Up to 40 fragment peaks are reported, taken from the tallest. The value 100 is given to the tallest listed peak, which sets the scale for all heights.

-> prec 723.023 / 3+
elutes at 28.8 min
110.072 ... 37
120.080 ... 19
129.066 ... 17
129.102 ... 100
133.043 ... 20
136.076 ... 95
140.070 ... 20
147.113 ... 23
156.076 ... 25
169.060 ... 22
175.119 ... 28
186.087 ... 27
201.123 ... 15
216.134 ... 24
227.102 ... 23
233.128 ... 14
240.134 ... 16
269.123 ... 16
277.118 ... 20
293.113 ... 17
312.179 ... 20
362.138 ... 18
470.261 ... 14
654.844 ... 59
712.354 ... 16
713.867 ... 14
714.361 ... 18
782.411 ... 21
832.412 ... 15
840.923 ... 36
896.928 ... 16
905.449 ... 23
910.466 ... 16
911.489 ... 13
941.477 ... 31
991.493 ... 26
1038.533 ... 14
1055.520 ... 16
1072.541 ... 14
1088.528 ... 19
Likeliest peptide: GQTAEGSIDHVYTGSGYRIR, probability 0.90
Formula: C92H143N29O32 | Theoretical neutral mass: 2166.0454 Da | Matched intensity: 46% | Bonds covered: 8 of 19 | Residues whose order the peaks leave open: T3-A4, G6-I8, H10-V11, Y12-I19
Interpreted peaks: immonium H 110.072 | immonium Y 136.076 | b2-NH3+ 169.060 | y1+ 175.119 | b2+ 186.087 | internal SI 201.123 | b3-H2O+ 269.123 | y11++ 654.844 | y12++ 712.354 | y15-NH3++ 832.412 | y15++ 840.923 | y16-NH3++ 896.928 | y16++ 905.449 | y18++ 991.493 | y19++ 1055.520 | y9+ 1072.541

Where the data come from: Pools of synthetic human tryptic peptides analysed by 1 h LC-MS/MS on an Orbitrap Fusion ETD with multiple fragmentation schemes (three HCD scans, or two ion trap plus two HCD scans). Experimental condition: run type: standard. Peptides were fragmented with HCD. The sample consists of synthetic peptides.